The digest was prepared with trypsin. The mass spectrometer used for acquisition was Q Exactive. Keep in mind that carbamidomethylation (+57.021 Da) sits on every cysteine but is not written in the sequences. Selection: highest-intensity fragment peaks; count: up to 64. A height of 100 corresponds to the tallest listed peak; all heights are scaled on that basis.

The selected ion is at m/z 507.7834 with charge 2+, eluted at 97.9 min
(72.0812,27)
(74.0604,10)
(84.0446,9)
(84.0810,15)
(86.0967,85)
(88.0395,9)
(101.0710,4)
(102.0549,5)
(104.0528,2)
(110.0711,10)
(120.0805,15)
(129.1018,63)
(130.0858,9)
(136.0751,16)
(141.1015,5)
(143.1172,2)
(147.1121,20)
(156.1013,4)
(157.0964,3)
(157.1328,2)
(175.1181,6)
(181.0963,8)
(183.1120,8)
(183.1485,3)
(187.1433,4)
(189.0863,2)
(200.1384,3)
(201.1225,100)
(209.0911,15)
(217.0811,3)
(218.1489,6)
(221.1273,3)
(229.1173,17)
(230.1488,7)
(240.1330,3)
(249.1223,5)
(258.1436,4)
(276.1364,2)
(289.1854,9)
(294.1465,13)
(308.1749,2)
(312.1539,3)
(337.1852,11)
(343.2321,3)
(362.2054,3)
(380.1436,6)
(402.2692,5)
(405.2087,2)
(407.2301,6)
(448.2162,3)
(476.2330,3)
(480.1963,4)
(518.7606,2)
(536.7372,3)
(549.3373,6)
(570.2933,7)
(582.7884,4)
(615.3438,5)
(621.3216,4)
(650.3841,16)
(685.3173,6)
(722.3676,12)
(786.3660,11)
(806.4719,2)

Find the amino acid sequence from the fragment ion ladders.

Precursor m/z 507.7834 at 2+ works out to 1013.552 Da neutral mass.

y series, C-terminal residue first, counted from water plus a proton (19.018):
y1 147.1121: +128.0943 = K
y2 218.1489: +71.0368 = A
y3 289.1854: +71.0365 = A
y4 402.2692: +113.0838 = L/I
y5 549.3373: +147.0681 = F
y6 650.3841: +101.0468 = T
y? 806.4719: +156.0878 = maybe R, or G + V; order not shown
From: last y ion; to: whole peptide (MH+); difference: 208.09 = maybe A + H; order not shown

Reading, N- to C-terminus: <gap 208.09><gap 156.0878>TFLAAK (unresolved stretches are given as masses). Each L may be isoleucine.

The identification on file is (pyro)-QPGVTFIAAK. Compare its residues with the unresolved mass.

(pyro)-QP weighs 208.085, for the gap of 208.09.
GV weighs 156.090, for the gap of 156.0878.
Peptide mass: 1013.555 Da (calculated).

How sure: 99%
Assignments:
| m/z | ion |
|---|---|
| 72.0812 | imm. V |
| 74.0604 | imm. T |
| 84.0446 | a1 |
| 84.0810 | imm. K-NH3 |
| 86.0967 | imm. L/I |
| 101.0710 | imm. Q |
| 120.0805 | imm. F |
| 129.1018 | y1-H2O |
| 130.0858 | y1-NH3 |
| 147.1121 | y1 |
| 157.0964 | int(GV) |
| 181.0963 | a2 |
| 200.1384 | y2-H2O |
| 201.1225 | y2-NH3 |
| 209.0911 | b2 |
| 218.1489 | y2 |
| 221.1273 | int(TF-CO) |
| 240.1330 | int(GVT-H2O) |
| 249.1223 | int(TF) |
| 258.1436 | int(GVT) |
| 289.1854 | y3 |
| 362.2054 | int(TFI) |
| 402.2692 | y4 |
| 405.2087 | int(GVTF) |
| 448.2162 | b5-H2O |
| 549.3373 | y5 |
| 615.3438 | int(PGVTFI) |
| 650.3841 | y6 |
| 806.4719 | y8 |